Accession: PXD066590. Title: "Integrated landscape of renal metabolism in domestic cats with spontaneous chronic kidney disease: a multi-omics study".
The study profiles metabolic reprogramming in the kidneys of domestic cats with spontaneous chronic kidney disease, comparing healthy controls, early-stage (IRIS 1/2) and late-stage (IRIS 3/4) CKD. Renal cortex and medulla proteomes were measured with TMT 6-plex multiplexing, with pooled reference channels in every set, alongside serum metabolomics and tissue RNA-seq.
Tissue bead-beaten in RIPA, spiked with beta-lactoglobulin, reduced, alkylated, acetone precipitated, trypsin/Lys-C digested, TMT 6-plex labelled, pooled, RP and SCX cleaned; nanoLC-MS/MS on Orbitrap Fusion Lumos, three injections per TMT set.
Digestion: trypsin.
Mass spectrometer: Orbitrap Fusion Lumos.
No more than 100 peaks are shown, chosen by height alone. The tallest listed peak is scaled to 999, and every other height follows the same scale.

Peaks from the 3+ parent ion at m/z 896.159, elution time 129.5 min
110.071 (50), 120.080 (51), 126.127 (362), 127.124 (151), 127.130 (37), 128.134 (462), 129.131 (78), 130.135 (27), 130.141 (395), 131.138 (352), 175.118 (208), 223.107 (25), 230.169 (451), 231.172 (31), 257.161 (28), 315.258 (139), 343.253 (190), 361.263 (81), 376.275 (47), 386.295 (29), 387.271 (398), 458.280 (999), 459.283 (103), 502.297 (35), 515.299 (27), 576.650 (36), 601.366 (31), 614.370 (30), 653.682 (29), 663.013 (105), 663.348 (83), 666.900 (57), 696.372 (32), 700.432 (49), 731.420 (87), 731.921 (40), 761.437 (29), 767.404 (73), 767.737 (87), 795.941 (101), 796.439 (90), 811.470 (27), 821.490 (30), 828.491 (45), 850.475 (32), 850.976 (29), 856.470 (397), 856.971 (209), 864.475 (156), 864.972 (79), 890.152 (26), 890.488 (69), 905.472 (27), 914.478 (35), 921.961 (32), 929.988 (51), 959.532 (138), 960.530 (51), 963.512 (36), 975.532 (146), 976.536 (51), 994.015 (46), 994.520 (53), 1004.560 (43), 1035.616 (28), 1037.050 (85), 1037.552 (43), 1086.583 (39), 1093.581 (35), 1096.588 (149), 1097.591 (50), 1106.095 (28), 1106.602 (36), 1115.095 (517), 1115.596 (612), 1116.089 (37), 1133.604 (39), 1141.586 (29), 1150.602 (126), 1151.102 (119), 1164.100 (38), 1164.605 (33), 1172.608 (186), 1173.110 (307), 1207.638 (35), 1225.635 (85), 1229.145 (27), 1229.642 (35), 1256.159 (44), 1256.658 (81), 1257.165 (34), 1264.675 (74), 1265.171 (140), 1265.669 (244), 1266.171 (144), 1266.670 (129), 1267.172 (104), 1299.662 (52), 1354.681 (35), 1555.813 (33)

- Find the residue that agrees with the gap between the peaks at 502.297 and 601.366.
  The step is 99.069; valine (V) has residue mass 99.068 and matches it.

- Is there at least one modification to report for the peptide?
  Yes. Reportable: a TMT 6/10/11-plex tag on the N-terminus, deamidation on N2 and a TMT 6/10/11-plex tag on K8.

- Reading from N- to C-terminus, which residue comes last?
  Arginine, R.

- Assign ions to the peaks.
  175.118 y1+ +R
387.271 y3+ +LV
502.297 y4+ +D
601.366 y5+ +V
700.432 y6+ +V
828.491 y7+ +Q
959.532 y8+ +M
1096.588 y9+ +H
1225.635 y10+ +E
1354.681 y11+ +E
856.470 y12++ +K[TMT6plex]
963.512 y14++ +VD
1037.050 y15++ +F
1086.583 y16++ +V
1115.095 y17++ +G
1172.608 y18++ +N[Deamidated]
343.253 b1+ +[TMT6plex]-I
458.280 b2+ +N[Deamidated]
515.299 b3+ +G
614.370 b4+ +V
761.437 b5+ +F
975.532 b7+ +VD
666.900 b8++ +K[TMT6plex]
731.420 b9++ +E
795.941 b10++ +E
864.475 b11++ +H
929.988 b12++ +M
994.015 b13++ +Q
1150.602 b16++ +VVD
257.161 y2-NH3+
811.470 y7-NH3+
905.472 y13-NH3++
1106.095 y17-H2O++
1164.100 y18-NH3++
1141.586 b16-H2O++
315.258 a1+
890.152 p-H2O+++
890.488 p-NH3+++
110.071 imm(H)
120.080 imm(F)
230.169 cleaved tag
126.127 reporter ion
127.124 reporter ion
127.130 reporter ion
128.134 reporter ion
129.131 reporter ion
130.135 reporter ion
130.141 reporter ion
131.138 reporter ion
231.172 cleaved tag iso1
459.283 b2+ iso1
731.921 b9++ iso1
796.439 b10++ iso1
856.971 y12++ iso1
864.972 b11++ iso1
960.530 y8+ iso1
976.536 b7+ iso1
994.520 b13++ iso1
1037.552 y15++ iso1
1097.591 y9+ iso1
1106.602 y17-H2O++ iso1
1115.596 y17++ iso1
1116.089 y17++ iso2
1151.102 b16++ iso1
1164.605 y18-NH3++ iso1
1173.110 y18++ iso1

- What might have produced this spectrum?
  [TMT6plex]-IN[Deamidated]GVFVDK[TMT6plex]EEHMQVVDLVR, 0.99